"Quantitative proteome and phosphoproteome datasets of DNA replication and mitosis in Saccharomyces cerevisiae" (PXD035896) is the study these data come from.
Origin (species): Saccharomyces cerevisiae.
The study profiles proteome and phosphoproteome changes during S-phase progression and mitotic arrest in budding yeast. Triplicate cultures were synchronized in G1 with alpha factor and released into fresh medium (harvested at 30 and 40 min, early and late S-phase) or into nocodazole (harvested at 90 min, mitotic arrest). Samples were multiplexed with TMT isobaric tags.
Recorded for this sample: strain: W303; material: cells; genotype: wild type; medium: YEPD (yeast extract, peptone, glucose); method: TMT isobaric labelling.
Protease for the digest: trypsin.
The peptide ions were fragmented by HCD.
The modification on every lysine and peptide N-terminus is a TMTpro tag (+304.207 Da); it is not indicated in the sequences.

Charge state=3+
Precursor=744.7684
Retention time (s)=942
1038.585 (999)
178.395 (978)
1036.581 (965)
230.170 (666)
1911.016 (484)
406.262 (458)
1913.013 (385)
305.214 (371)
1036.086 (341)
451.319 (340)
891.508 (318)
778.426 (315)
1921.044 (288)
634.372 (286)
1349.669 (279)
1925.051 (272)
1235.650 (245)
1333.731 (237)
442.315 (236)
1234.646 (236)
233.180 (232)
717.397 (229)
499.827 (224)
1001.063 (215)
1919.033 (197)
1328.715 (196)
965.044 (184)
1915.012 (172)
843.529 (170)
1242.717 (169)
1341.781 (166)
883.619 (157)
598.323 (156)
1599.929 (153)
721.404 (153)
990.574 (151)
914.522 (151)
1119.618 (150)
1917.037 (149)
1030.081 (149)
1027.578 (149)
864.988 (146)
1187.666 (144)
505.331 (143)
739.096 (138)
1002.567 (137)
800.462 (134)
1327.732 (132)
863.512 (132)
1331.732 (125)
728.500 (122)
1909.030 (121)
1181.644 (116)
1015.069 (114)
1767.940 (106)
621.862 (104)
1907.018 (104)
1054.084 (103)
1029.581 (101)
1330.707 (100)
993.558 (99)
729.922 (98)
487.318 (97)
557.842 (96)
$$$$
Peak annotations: whole tag = 305.214, b1 = 406.262, y2++ = 442.315, y1 = 451.319, b2-H2O = 487.318, y3++ = 499.827, b2 = 505.331, y5++ = 621.862, b3 = 634.372, b4 = 721.404, p-NH3+++ = 739.096, b5 = 778.426, a6 = 863.512, y2 = 883.619, b6 = 891.508, b7 = 990.574, b8 = 1119.618, b9 = 1234.646, b9 isotope = 1235.650, y5 = 1242.717, y6 = 1341.781, b10 = 1349.669
Ranking:
- TVESGIVEDDKK, almost certain, 99%
Elemental formula: C79[13C]21H169N17[15N]6O32
Calculated monoisotopic mass: 2231.2831 Da
Bond coverage: 11 of 11
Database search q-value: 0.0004
Protein match: Ran-specific GTPase-activating protein 2 (YRB2, P40517)
Location: 83-94
Taxon: Saccharomyces cerevisiae
Observed mass: 2231.283 Da
Stretches of unproven order: none